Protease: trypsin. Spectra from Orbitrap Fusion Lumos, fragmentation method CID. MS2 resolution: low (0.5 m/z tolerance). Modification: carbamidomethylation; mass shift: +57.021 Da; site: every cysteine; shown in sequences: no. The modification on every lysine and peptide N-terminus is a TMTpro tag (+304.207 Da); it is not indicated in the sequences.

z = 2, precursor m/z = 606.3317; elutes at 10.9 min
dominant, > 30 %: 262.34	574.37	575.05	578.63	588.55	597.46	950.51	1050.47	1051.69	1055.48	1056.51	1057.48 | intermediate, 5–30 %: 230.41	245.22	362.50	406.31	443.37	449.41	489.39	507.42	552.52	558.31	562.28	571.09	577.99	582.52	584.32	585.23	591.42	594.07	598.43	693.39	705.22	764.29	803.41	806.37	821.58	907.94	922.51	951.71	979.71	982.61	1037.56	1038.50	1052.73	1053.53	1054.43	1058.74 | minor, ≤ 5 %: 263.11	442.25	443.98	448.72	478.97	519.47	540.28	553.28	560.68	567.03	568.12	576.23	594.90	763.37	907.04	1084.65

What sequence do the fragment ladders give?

In neutral form, the 2+ precursor at m/z 606.3317 has a mass of 1210.649 Da.

b series from the N-terminal end, starting value H+ (1.007):
b1 406.31: +405.30 = T with the terminal +304.21
b2 507.42: +101.11 = T
b 693.39: +185.97 = a gap that fits W, or A + D, or E + G, or S + V (order open)
b 821.58: +128.19 = Q
b 950.51: +128.93 = E
b 1037.56: +87.05 = S
Subtracting water and the last b ion from MH+: 156.09 = R

What the steps support is TT[185.97]QESR; they leave the rest open.

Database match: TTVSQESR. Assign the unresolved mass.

VS weighs 186.100, for the gap of 185.97.
Total: 1210.648 Da calculated, 1210.649 Da from the precursor.

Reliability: confident
Peak annotations:
262.34  y2
806.37  y7
406.31  b1
507.42  b2
693.39  b4
821.58  b5
950.51  b6
1037.56  b7
245.22  y2-NH3
489.39  b2-H2O
588.55  b3-H2O
803.41  b5-H2O
578.63  a3
922.51  a6
597.46  p-H2O++
951.71  b6 M+1
1038.50  b7 M+1